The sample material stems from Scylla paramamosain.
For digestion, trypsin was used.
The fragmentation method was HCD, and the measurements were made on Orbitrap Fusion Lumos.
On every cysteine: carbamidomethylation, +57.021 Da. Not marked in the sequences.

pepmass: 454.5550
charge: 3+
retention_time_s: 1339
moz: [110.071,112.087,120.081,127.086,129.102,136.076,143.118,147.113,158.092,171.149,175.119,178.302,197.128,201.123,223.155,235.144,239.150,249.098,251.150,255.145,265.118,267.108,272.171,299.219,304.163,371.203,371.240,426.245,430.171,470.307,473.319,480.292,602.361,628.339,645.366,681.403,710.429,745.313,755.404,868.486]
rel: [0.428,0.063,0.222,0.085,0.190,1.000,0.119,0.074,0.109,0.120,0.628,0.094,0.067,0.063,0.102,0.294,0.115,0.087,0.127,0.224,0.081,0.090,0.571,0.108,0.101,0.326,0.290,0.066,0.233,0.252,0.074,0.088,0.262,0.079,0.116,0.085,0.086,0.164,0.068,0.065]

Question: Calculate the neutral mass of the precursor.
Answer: 1360.643 Da, found by subtracting 1.00728 from the m/z and multiplying the difference by 3.

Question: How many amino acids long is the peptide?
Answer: It contains 11 residues.

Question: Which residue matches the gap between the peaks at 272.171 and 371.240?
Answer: A difference of 99.069 is observed; it matches valine (V), residue mass 99.068.

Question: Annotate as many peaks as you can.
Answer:
136.076 imm Y
175.119 y1+
272.171 y2+
110.071 imm H
371.240 y3+
470.307 y4+
430.171 b3+
255.145 y2-NH3+
745.313 b6+
251.150 internal-HL
158.092 y1-NH3+
223.155 internal-HL-CO
267.108 internal-EH
249.098 internal-EH-H2O
265.118 a2+
755.404 y7-CH4SO+
197.128 internal-VP
868.486 y8-CH4SO+
201.123 internal-LS
112.087 imm R-NH3

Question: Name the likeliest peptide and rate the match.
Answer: YEHLSDM(ox)VVPR (confidence 0.99)

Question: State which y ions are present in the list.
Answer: y1, y2, y3 and y4.